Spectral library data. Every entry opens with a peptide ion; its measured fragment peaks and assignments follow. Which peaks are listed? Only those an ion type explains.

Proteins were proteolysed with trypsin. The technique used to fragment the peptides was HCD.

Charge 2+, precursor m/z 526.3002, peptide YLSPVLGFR
Mz 86.096 Int 53 <imm L/I>
Mz 120.081 Int 15 <imm F>
Mz 136.076 Int 54 <imm Y>
Mz 173.128 Int 10 <internal-LS-CO>
Mz 175.119 Int 11 <y1>
Mz 197.129 Int 9 <internal-PV>
Mz 201.124 Int 21 <internal-LS>
Mz 249.160 Int 81 <a2>
Mz 266.150 Int 6 <internal-SPV-H2O>
Mz 277.156 Int 38 <b2>
Mz 284.160 Int 5 <internal-SPV>
Mz 344.712 Int 25 <y6++>
Mz 364.192 Int 8 <b3>
Mz 379.217 Int 17 <y7-H2O++>
Mz 388.232 Int 7 <y7++>
Mz 492.295 Int 21 <y4>
Mz 591.362 Int 7 <y5>
Mz 688.416 Int 61 <y6>
Mz 775.450 Int 100 <y7>
Mz 888.527 Int 8 <y8>
Assignment confidence: 0.99